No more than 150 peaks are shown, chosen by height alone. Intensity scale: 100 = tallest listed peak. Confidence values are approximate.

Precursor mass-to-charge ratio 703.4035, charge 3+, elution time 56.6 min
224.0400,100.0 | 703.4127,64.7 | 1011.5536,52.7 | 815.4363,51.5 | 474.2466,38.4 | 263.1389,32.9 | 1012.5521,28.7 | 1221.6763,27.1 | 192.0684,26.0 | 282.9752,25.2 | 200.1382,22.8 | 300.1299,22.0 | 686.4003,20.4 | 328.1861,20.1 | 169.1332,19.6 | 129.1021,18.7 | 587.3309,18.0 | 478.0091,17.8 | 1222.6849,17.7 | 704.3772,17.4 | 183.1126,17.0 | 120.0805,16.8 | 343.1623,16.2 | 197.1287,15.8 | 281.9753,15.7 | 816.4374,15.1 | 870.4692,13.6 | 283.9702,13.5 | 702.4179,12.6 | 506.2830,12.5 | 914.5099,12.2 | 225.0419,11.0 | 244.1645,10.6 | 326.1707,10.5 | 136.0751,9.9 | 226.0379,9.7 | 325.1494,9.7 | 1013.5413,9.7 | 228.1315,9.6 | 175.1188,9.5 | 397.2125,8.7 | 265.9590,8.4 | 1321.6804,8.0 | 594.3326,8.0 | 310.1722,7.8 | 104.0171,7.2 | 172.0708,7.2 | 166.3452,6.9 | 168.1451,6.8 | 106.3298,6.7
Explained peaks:
| m/z | ion |
|---|---|
| 175.1188 | y1 +R |
| 474.2466 | y4 +PMA |
| 587.3309 | y5 +I |
| 686.4003 | y6 +V |
| 815.4363 | y7 +E |
| 914.5099 | y8 +V |
| 1011.5536 | y9 +P |
| 506.2830 | y9^2 |
| 1221.6763 | y11 +PL |
| 228.1315 | b2 +QV |
| 343.1623 | b3 +D |
| 325.1494 | b3-18 |
| 594.3326 | b6-18 |
| 870.4692 | b8-17 |
| 200.1382 | a2 |
| 326.1707 | int(PVE) |
| 328.1861 | int(DVL) |
| 120.0805 | Imm-F |
| 816.4374 | y7 iso1 |
| 1012.5521 | y9 iso1 |
| 1222.6849 | y11 iso1 |
Plausible peptides: {"QVDVLGKFPLPVEVIPMAR": 0.99}
PTMs: none | Elemental formula: C98H162N24O25S | Calculated mass: 2107.1864 Da | Precursor error: +1.1 ppm | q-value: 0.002 | Observed mass: 2107.189 Da

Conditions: Digested with trypsin. Recorded on Q Exactive HF.